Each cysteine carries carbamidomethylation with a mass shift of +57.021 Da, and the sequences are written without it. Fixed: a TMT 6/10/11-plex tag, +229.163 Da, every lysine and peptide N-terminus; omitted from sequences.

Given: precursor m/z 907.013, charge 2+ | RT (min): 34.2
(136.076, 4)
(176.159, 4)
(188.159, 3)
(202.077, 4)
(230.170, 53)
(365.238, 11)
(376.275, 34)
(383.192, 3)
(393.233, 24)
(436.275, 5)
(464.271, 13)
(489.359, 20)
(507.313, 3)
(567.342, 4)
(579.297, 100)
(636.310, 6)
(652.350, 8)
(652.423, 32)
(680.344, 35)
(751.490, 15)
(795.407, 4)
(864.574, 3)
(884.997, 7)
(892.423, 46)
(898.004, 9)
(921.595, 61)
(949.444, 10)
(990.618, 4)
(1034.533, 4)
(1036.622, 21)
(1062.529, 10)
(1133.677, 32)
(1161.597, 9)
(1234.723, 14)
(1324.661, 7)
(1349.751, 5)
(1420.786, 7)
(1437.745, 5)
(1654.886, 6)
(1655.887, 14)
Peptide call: YADTPN[+0.9840]GIVYLK [almost certain, 99%]
Matched intensity: 92%
Measured neutral mass: 1812.011 Da
Stretches of unproven order: none
Fragment annotation: 136.076 = imm Y | 230.170 = intact tag | 365.238 = a1 | 376.275 = y1 | 383.192 = PN[+0.9840]GI internal | 393.233 = b1 | 436.275 = a2 | 464.271 = b2 | 489.359 = y2 | 567.342 = y8(2+) | 579.297 = b3 | 652.350 = a4 | 652.423 = y3 | 680.344 = b4 | 751.490 = y4 | 864.574 = y5 | 892.423 = b6 | 898.004 = precursor-H2O(2+) | 921.595 = y6 | 949.444 = b7 | 1034.533 = a8 | 1036.622 = y7 | 1062.529 = b8 | 1133.677 = y8 | 1161.597 = b9 | 1234.723 = y9 | 1324.661 = b10 | 1349.751 = y10 | 1420.786 = y11 | 1437.745 = b11

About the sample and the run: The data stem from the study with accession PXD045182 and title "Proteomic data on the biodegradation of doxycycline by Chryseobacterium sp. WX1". Sample species: Chryseobacterium sp. P567. The sample: strain: WX1; material: cells; time: 24 h; medium: doxycycline degradation medium. Proteins were subjected to digestion with trypsin. Acquired on Orbitrap Exploris 480 with HCD.